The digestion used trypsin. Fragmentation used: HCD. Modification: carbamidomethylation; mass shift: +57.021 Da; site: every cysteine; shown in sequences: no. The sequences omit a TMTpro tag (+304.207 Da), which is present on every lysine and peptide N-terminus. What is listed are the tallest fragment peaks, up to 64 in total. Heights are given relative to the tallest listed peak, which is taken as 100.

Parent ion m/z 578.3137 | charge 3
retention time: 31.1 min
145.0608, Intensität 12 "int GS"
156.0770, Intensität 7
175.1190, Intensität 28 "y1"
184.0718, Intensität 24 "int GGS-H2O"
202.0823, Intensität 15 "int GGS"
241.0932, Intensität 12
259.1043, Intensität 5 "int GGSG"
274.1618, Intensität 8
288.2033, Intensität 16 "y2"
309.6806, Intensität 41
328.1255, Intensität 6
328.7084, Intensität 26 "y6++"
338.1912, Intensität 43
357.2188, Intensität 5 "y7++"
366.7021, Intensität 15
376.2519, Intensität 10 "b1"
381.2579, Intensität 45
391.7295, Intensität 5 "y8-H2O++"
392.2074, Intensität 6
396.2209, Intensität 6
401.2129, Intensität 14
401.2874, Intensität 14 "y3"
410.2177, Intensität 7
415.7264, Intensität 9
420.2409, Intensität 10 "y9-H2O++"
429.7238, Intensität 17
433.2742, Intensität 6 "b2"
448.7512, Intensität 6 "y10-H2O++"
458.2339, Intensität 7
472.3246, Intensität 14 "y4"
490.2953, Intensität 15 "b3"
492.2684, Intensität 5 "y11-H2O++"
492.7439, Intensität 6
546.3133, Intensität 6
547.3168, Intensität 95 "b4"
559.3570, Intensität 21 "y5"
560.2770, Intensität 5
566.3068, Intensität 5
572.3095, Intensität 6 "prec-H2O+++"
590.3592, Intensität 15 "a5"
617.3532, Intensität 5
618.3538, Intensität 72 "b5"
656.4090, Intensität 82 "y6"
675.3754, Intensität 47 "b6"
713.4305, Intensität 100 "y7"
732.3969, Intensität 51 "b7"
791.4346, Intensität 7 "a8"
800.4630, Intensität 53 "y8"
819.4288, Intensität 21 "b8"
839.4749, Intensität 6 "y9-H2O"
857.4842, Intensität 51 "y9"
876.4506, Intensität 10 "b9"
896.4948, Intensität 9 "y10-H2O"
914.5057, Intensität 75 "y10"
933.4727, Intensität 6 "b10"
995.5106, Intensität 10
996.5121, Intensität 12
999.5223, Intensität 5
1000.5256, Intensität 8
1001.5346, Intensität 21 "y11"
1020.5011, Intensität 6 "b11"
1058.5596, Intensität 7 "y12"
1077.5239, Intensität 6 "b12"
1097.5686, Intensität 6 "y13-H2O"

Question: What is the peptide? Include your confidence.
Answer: AGGGAGGSGGSGPSAILR
Assignment confidence: 0.99
Close rivals: n/a

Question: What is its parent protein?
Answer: Voltage-dependent calcium channel gamma-8 subunit (Cacng8, Q8VHW2), residues 244 to 261.

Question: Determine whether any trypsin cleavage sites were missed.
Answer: The peptide contains none.

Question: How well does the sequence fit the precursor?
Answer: By calculation the m/z is 578.3136, which means an error of +0.2 ppm.